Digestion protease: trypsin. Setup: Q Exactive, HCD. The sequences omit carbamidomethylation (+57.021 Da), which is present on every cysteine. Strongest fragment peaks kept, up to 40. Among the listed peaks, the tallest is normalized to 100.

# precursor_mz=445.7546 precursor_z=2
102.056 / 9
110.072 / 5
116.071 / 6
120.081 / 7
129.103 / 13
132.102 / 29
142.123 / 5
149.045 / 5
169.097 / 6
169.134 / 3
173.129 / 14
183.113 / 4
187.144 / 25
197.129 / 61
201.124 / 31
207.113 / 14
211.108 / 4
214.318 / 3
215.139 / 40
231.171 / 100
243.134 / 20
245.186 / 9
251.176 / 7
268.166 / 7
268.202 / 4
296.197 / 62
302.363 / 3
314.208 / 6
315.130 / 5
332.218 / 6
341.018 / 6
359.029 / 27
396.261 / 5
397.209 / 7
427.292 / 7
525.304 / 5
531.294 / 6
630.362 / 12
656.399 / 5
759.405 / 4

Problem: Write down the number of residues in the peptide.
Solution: Peptide length = 8 residues.

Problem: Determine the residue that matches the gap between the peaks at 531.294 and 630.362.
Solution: The observed gap, 99.068, agrees with the residue mass of valine (V), 99.068.

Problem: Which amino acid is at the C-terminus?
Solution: Leucine or isoleucine, i.e. L/I.

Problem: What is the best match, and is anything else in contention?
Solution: SFKPAVEL
Reliability: 98%
Other possibilities: -

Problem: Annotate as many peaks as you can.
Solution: 102.06 is imm(E); 120.08 is imm(F); 132.10 is y1; 207.11 is a2; 243.13 is y2-H2O; 531.29 is b5; 630.36 is b6; 656.40 is y6; 759.41 is b7